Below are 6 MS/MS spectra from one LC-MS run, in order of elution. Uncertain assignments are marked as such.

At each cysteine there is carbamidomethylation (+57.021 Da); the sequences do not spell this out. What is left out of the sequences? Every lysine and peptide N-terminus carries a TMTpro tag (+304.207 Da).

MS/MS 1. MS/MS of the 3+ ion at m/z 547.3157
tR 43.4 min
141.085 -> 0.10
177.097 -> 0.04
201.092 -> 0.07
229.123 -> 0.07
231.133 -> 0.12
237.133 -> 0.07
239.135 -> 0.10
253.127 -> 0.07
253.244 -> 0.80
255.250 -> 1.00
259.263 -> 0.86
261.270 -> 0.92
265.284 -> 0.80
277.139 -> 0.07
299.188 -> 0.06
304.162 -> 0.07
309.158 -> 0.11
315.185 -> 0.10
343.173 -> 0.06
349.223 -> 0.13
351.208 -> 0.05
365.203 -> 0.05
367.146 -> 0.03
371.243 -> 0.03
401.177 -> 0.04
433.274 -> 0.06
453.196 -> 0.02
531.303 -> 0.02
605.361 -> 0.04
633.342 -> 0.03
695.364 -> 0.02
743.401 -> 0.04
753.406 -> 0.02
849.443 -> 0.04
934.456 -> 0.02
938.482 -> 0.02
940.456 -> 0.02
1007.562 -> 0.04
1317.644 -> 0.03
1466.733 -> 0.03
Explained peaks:
304.162: y2
1007.562: y6
433.274: b1
633.342: b3
401.177: y3-H2O
201.092: y3-H2O++
605.361: a3
Candidate: QAEVGKDER
Assignment confidence: 90%
Modifications: only the fixed ones
Chemical formula: C57[13C]14H120N16[15N]4O23

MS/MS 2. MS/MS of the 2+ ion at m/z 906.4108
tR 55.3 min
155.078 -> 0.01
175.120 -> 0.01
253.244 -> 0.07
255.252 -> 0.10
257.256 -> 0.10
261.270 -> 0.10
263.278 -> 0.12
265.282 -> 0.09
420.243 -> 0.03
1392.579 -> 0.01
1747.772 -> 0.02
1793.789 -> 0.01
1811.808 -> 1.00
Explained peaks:
175.120: y1
1392.579: y15
420.243: b1
1811.808: parent
Candidate: DPGGLSAGSGSDDGCR
Assignment confidence: 60%

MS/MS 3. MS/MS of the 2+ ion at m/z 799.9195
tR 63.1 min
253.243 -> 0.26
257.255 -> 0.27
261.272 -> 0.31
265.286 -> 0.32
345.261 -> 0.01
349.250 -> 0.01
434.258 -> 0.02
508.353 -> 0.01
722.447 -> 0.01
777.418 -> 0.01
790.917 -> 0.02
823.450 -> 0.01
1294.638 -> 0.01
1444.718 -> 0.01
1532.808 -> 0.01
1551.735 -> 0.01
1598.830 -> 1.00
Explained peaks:
823.450: y5
434.258: b1
790.917: parent-H2O++
1598.830: parent
Candidate: EGPGMGEEGK
Assignment confidence: 60%

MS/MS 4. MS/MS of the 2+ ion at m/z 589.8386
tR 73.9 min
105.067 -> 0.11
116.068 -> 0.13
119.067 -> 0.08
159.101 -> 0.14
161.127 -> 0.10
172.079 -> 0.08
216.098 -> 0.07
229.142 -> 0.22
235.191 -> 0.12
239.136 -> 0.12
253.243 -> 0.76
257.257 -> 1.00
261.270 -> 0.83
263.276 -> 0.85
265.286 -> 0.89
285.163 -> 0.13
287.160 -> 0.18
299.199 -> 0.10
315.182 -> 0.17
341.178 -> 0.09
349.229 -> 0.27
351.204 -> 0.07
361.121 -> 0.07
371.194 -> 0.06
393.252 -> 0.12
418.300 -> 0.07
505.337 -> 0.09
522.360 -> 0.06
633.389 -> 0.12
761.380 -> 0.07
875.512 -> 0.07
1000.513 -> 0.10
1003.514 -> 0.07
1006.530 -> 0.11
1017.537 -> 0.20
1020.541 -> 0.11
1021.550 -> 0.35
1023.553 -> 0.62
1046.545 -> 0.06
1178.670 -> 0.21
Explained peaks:
761.380: y6
418.300: b1
505.337: b2
633.389: b3
875.512: b5
1178.670: parent
Candidate: LSQLEER
Assignment confidence: 85%
Modifications: only the fixed ones
Chemical formula: C44[13C]7H88N12[15N]2O17

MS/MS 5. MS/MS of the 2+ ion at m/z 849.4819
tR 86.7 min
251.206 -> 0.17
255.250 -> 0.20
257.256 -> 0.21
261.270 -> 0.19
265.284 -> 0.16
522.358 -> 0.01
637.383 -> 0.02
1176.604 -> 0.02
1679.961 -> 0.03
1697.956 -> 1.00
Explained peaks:
522.358: y2
637.383: y3
1176.604: b8
1697.956: parent
Candidate: EQLGESIDAK
Assignment confidence: 60%

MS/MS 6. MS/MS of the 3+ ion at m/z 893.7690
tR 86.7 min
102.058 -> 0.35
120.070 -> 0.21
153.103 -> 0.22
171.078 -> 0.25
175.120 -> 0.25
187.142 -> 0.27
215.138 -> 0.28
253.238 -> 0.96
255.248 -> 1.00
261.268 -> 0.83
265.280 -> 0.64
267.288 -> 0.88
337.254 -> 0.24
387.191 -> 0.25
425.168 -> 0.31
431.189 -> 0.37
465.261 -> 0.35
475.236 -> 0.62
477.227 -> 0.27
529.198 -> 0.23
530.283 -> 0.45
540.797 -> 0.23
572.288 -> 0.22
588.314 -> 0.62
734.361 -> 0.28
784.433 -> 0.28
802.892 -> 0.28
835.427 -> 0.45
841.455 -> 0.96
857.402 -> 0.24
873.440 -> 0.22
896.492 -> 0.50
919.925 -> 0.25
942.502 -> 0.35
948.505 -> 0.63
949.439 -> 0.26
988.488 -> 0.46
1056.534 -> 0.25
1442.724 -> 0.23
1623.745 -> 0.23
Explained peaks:
175.120: y1
588.314: y6
784.433: y8
841.455: y9
942.502: y10
1056.534: y11
734.361: b4
835.427: b5
948.505: b6
1623.745: b12
857.402: y17-H2O++
Candidate: GNEETLEADCTVNTGPVPGSTAR
Assignment confidence: 90%
Modifications: only the fixed ones
Chemical formula: C103[13C]7H180N30[15N]2O43S

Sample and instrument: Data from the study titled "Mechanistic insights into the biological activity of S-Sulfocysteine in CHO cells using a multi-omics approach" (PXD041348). The analysed material came from Cricetulus griseus. The sample: run type: fraction series; strain: CHO-K1 GS; material: cells; extract: tryptic peptides, high pH reversed-phase fraction; fraction: fraction 1. Proteins were cut into peptides with trypsin. Tandem mass spectra were obtained on timsTOF Pro.